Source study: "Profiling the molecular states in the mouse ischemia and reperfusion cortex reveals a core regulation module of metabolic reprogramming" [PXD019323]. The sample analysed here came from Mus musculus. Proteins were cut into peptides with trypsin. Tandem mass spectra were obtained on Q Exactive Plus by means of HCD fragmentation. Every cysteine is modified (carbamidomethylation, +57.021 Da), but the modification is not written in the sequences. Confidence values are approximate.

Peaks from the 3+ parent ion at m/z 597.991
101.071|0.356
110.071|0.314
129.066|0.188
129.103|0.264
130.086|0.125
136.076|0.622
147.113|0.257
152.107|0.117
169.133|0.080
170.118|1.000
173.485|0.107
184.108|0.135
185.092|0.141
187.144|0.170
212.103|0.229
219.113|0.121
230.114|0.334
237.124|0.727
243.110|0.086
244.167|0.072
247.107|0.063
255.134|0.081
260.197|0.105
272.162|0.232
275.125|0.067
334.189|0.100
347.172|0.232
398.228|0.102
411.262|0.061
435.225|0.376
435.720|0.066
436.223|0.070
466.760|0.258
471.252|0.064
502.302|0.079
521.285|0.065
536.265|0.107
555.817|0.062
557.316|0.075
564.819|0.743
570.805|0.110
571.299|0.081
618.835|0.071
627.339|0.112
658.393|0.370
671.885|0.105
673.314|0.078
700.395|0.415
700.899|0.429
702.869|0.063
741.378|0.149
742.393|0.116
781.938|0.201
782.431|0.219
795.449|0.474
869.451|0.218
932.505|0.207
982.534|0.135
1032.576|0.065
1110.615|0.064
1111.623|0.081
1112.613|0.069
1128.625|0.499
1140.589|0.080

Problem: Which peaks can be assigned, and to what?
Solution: 147.113: y1 +K, 260.197: y2 +L, 502.302: y4 +NQ, 658.393: y6 +GV, 795.449: y7 +H, 398.228: y7++, 932.505: y8 +H, 466.760: y8++, 1128.625: y10 +PV, 564.819: y10++, 671.885: y11++ +K[+86.0368], 700.395: y12++ +G, 129.066: b2 +GA, 230.114: b3 +T, 129.103: y1-H2O, 130.086: y1-NH3, 212.103: b3-H2O, 101.071: a2, 243.110: int(NQ), 244.167: int(GK[+86.0368]-CO), 272.162: int(GK[+86.0368]), 275.125: int(HH), 334.189: int(PVH), 411.262: int(K[+86.0368]PV), 435.225: int(YGK[+86.0368]), 627.339: int(PVHHGV), 110.071: Imm-H, 136.076: Imm-Y, 700.899: y12++ isotope

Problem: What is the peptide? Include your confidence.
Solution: GATYGK[+86.0368]PVHHGVNQLK
Estimated confidence: 90%
Lower-ranked matches: none close

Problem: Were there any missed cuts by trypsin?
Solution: Zero.